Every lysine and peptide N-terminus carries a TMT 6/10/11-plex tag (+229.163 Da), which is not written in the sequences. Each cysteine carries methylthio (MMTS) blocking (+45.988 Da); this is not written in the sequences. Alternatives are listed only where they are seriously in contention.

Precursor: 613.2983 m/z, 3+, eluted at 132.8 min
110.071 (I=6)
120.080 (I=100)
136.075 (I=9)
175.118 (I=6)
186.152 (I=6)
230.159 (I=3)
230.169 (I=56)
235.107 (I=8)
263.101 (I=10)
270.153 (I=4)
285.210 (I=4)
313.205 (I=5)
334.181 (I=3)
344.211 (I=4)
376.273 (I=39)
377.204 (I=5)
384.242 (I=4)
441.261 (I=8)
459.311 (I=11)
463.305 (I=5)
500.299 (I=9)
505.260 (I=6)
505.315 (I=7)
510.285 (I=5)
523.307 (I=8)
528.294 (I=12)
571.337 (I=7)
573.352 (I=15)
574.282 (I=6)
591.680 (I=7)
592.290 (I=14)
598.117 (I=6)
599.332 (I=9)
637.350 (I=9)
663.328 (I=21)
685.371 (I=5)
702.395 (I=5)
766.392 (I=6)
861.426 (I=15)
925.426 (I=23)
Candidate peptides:
- M[+15.9949]AGSAFDFENM[+15.9949]K [firm]
Monoisotopic mass: 1836.8792 Da | Precursor error: -3.3 ppm | Explained intensity: 79% | Cleavages seen: 9 of 11 | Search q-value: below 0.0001
Assignments:
- 120.080: imm F
- 230.169: tag ion
- 235.107: internal-FD-CO
- 263.101: internal-FD
- 376.273: y1
- 377.204: b1
- 384.242: b2-CH4SO
- 441.261: b3-CH4SO
- 459.311: y2-CH4SO
- 505.260: b3
- 523.307: y2
- 528.294: b4-CH4SO
- 573.352: y3-CH4SO
- 574.282: b4-H2O
- 592.290: b4
- 599.332: b5-CH4SO
- 637.350: y3
- 663.328: b5
- 702.395: y4-CH4SO
- 766.392: y4
- 861.426: b7-CH4SO
- 925.426: b7

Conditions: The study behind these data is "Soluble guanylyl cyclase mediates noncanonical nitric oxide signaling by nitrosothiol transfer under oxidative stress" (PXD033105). Species in the dataset: Mus musculus and Rattus norvegicus. The study asks how soluble guanylyl cyclase (GC1) alpha subunit transfers nitrosothiols to other proteins (transnitrosation) under oxidative stress, including to oxidized thioredoxin 1 and RhoA. Cysteine S-nitrosation targets were identified by TMT-labelled quantitative proteomics with biotin-switch enrichment of modified peptides. The digest was prepared with trypsin. Data acquired on Q Exactive HF.